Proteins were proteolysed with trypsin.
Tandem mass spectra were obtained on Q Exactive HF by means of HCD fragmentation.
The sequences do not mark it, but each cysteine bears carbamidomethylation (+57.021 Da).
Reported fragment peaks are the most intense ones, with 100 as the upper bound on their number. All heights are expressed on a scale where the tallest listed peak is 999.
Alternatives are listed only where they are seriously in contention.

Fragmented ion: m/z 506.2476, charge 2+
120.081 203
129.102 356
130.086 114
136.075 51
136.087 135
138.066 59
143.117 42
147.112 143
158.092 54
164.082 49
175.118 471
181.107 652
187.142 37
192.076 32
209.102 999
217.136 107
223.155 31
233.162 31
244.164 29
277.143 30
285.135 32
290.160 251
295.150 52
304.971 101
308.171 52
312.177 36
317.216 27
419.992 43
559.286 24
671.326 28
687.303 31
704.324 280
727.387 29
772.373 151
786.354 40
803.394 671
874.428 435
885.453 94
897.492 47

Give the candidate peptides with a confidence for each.
HAVGGFMHR
Probability correct: 99%
Close rivals: -

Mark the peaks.
120.081 -> imm. F; 158.092 -> y1-NH3; 175.118 -> y1; 181.107 -> a2; 209.102 -> b2; 290.160 -> b3-H2O; 295.150 -> y2-NH3; 308.171 -> b3; 312.177 -> y2; 687.303 -> y6-NH3; 704.324 -> y6; 803.394 -> y7; 874.428 -> y8

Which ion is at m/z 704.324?
m/z 704.324 corresponds to y6, i.e. the last 6 residues (GGFMHR), charge 1+.

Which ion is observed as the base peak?
The signal at m/z 209.102 corresponds to b2, namely the first 2 residues (HA), charge 1+.

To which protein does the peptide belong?
Inhibin alpha chain (Inha, Q04997), residues 64 to 72.

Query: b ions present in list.
b2 and b3.